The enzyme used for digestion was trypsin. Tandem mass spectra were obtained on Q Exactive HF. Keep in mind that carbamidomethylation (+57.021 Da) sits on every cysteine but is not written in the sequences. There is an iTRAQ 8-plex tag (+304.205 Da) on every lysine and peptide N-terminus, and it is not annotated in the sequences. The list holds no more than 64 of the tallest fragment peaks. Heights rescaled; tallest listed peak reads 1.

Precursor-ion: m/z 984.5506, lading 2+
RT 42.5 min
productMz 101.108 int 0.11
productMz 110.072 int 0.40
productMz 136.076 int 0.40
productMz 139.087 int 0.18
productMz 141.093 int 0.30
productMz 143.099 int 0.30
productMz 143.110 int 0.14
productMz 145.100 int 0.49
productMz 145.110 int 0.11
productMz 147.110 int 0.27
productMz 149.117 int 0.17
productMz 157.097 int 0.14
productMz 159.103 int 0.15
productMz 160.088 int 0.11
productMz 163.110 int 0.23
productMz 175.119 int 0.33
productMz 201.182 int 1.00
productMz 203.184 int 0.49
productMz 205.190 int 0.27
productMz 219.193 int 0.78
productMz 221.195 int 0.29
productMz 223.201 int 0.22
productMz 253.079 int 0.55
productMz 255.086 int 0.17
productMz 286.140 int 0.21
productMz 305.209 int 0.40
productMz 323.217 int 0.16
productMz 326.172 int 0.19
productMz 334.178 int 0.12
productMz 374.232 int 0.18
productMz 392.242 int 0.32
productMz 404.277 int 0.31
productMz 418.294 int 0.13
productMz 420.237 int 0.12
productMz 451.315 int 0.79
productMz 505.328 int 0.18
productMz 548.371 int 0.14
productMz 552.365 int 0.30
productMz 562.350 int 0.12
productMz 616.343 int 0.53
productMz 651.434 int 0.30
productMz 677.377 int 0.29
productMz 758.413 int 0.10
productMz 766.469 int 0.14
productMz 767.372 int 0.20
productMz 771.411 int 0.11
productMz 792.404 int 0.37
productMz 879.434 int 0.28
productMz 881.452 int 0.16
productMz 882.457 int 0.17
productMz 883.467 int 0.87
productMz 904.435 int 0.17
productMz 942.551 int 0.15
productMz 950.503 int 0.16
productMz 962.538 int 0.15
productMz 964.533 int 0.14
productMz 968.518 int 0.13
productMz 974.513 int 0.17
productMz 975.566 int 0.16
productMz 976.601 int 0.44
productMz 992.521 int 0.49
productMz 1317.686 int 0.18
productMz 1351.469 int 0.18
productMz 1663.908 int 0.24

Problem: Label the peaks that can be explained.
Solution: 451.315 y1 +K, 552.365 y2 +T, 651.434 y3 +V, 766.469 y4 +D, 976.601 y6 +PI, 392.242 b1 +S, 505.328 b2 +L, 562.350 b3 +G, 677.377 b4 +D, 792.404 b5 +D, 879.434 b6 +S, 992.521 b7 +L, 1317.686 b10 +PID, 974.513 b7-H2O, 975.566 precursor-H2O²⁺, 286.140 internal-LGD, 326.172 internal-PID

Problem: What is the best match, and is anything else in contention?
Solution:
1. SLGDDSLPIDVTK	99%

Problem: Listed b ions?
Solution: b1, b2, b3, b4, b5, b6, b7 and b10.

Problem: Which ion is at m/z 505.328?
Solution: The signal at m/z 505.328 corresponds to b2, namely the first 2 residues (SL), charge 1+.

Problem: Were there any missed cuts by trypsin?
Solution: Count: 0.

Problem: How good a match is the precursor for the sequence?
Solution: A theoretical m/z of 984.5591 puts the error at -8.6 ppm.